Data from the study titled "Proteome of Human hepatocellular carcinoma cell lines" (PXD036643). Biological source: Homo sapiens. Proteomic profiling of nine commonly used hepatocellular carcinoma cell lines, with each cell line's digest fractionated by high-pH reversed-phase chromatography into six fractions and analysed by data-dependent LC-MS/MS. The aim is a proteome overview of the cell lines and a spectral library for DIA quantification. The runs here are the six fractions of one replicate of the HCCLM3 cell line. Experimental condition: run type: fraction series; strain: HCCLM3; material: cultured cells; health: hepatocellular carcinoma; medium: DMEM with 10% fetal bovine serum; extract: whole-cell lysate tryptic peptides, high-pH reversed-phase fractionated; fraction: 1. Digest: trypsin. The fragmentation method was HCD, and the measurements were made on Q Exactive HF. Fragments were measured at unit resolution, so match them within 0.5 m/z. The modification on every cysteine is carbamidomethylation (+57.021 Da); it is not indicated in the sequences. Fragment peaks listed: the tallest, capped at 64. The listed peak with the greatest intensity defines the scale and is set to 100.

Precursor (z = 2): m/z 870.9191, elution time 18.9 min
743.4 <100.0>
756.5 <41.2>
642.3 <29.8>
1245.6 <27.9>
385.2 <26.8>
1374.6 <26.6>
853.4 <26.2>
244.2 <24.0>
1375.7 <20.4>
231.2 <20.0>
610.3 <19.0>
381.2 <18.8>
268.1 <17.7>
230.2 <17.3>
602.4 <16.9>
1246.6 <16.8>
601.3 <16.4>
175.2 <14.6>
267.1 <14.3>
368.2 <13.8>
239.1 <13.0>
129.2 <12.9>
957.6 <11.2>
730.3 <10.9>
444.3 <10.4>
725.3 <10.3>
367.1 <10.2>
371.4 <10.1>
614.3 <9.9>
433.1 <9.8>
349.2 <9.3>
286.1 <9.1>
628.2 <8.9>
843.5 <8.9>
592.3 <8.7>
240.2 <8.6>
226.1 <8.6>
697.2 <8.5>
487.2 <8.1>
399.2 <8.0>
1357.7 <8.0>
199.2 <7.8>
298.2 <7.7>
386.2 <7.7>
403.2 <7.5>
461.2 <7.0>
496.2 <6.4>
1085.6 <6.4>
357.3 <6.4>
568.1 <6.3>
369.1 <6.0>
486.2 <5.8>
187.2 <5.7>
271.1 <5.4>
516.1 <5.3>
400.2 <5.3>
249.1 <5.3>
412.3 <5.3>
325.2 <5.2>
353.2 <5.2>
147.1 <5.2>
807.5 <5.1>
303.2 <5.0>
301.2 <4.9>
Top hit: TKHECQNLESEPIR - very high
Modified residues: only the fixed ones | Chemical formula: C71H117N23O26S | Explained intensity: 37% | Protein: Centromere protein F (CENPF, P49454) | Protein positions: 1162-1175 | Protein's organism: Homo sapiens | Observed mass: 1739.824 Da | Stretches of unproven order: T1-K2, S10-E11, P12-I13
Fragment annotation:
y12++: 756.5
y10: 1245.6
y3: 385.2
y11: 1374.6
y11 isotope: 1375.7
b2: 230.2
y10 isotope: 1246.6
y5: 601.3
y1: 175.2
y3-NH3: 368.2
y8: 957.6
y6: 730.3
b3: 367.1
b10++ or y10-H2O++: 614.3
b3-H2O: 349.2
a5: 628.2
y7: 843.5
y11-NH3: 1357.7
y3 isotope: 386.2
y9: 1085.6
y2-NH3: 271.1